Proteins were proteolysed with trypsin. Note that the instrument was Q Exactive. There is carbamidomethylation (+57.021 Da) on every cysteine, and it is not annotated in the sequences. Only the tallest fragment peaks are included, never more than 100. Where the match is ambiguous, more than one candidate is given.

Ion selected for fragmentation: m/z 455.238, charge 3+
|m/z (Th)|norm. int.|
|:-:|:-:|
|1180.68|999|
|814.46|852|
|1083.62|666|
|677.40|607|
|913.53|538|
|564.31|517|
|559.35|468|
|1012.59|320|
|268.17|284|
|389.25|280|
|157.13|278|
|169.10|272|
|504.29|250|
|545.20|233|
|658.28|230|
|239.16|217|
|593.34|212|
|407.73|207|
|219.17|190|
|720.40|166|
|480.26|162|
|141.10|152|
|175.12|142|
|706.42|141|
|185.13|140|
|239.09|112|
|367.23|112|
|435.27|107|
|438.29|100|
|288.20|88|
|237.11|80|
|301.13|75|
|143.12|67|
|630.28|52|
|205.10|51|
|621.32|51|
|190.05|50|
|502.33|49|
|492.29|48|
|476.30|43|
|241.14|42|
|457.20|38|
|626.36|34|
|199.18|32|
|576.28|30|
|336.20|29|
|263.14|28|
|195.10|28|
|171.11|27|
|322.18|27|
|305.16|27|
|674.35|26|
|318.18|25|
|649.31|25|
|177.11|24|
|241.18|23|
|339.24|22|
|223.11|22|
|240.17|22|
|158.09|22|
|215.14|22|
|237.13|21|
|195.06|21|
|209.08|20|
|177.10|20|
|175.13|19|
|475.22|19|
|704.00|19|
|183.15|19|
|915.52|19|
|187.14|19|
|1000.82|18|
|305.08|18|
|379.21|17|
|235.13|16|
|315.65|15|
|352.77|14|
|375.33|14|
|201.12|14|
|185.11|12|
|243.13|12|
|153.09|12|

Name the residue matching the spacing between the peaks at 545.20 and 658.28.
Gap: 113.08 | Match: leucine or isoleucine (L/I) | Residue mass: 113.08

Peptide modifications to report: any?
No, none to report.

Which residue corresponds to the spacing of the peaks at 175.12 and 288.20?
Taking the difference yields 113.08, in agreement with leucine or isoleucine (L/I), residue mass 113.08.

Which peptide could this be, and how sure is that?
1. YHEDIFGLTLR - 0.99

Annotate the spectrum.
158.09 -> y1-NH3, 175.12 -> y1, 288.20 -> y2, 301.13 -> b2, 389.25 -> y3, 502.33 -> y4, 545.20 -> b4, 559.35 -> y5, 630.28 -> a5, 658.28 -> b5, 706.42 -> y6

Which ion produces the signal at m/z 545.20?
The peak at m/z 545.20 belongs to b4, i.e. the first 4 residues (YHED), charge 1+.

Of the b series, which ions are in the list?
b2, b4 and b5.

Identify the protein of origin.
Nitric oxide synthase 3 (NOS3, P29474), residues 1155 to 1165.

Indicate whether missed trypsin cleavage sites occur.
Missed sites: 0.